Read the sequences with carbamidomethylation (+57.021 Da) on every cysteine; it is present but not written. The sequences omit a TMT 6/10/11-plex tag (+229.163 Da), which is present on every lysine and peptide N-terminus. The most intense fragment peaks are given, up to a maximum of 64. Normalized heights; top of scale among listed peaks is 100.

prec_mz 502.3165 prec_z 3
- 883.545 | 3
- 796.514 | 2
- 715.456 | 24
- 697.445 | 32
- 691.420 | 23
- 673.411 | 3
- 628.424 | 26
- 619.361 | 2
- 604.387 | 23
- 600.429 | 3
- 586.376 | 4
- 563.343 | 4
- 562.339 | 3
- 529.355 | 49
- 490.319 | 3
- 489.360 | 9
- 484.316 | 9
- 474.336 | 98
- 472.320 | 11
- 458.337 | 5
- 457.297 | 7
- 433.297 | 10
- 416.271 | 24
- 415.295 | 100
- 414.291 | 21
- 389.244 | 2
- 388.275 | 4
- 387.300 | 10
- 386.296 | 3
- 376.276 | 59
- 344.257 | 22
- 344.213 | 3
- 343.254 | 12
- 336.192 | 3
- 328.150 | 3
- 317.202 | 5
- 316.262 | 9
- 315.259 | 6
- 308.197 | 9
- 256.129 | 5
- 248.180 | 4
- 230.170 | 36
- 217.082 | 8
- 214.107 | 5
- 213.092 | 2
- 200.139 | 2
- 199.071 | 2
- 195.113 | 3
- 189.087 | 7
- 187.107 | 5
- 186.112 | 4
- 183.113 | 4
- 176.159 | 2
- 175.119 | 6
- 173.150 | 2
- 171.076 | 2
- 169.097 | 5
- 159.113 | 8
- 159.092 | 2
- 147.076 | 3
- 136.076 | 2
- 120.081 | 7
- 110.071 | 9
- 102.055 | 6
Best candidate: SVLVSVSEVK
Chance of being right: 99%
Calculated mass: 1503.9278 Da; Error: -0.1 ppm; Backbone bonds with an ion: 8 of 9; Taxon: Homo sapiens; Observed mass: 1503.928 Da; Residues whose order the peaks leave open: E8-V9
Fragment assignments: y1 (376.276) | b3 (529.355) | whole tag (230.170) | b5-H2O (697.445) | b4 (628.424) | b5 (715.456) | b2 (416.271) | y4 (691.420) | y3 (604.387) | imm E (102.055) | b1 (317.202) | y3-H2O (586.376) | a2 (388.275) | a4 (600.429) | b7-H2O (883.545) | y4-H2O (673.411) | b6-H2O (796.514)

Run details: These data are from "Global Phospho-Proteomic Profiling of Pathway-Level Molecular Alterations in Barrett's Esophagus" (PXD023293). Sample source (organism): Homo sapiens. Recorded for this sample: material: esophageal biopsy; multiplexed: Barrett's esophagus, paired adjacent normal and non-Barrett's control biopsies. The protease used was trypsin. The mass spectrometer was Q Exactive HF-X. Fragment peaks have been charge-reduced to 1+ wherever their charge could be determined.